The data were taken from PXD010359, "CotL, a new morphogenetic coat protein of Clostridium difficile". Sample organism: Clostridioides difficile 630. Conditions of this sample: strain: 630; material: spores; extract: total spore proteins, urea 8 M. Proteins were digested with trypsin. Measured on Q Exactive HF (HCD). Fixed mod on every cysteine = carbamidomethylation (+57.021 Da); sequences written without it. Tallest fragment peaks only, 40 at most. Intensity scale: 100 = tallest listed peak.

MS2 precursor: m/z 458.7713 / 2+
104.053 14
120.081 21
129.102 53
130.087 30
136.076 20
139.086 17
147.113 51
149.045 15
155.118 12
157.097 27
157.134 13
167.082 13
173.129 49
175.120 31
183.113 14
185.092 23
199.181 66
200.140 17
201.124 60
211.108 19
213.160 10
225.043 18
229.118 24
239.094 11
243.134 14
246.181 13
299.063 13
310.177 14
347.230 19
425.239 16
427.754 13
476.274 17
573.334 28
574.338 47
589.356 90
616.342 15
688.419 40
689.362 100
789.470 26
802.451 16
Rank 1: [+26.0157]-TTVLETVK (medium, 80%)
Measured neutral mass: 915.528 Da
Peak assignments: 147.113 is y1 | 246.181 is y2 | 347.230 is y3 | 476.274 is y4 | 589.356 is y5 | 688.419 is y6 | 789.470 is y7 | 229.118 is b2 | 129.102 is y1-H2O | 130.087 is y1-NH3 | 211.108 is b2-H2O | 310.177 is b3-H2O | 201.124 is a2